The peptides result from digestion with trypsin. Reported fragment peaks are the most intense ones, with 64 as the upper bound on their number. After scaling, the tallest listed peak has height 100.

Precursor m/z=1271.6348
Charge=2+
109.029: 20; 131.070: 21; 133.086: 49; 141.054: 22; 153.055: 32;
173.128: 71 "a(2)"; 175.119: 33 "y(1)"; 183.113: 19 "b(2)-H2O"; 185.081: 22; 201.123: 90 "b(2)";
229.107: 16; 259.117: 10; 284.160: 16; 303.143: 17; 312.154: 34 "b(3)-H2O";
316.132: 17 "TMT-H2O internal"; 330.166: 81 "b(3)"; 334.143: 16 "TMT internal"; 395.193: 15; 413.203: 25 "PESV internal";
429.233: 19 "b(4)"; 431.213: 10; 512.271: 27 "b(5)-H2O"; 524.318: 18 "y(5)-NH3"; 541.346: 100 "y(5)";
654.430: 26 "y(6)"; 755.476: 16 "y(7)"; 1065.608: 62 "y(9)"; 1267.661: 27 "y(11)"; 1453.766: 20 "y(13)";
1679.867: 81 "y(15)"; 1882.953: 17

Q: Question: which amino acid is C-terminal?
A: Arginine, i.e. R.

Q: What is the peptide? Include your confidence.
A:
* SLEVTMTTPESVSDFYTLPVGIR | 0.90

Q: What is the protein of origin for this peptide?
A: Beta-glucuronidase (Gusb, P06760), residues 301 to 323.

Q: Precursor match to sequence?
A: That is an error of -4.8 ppm, since the calculated m/z is 1271.6409.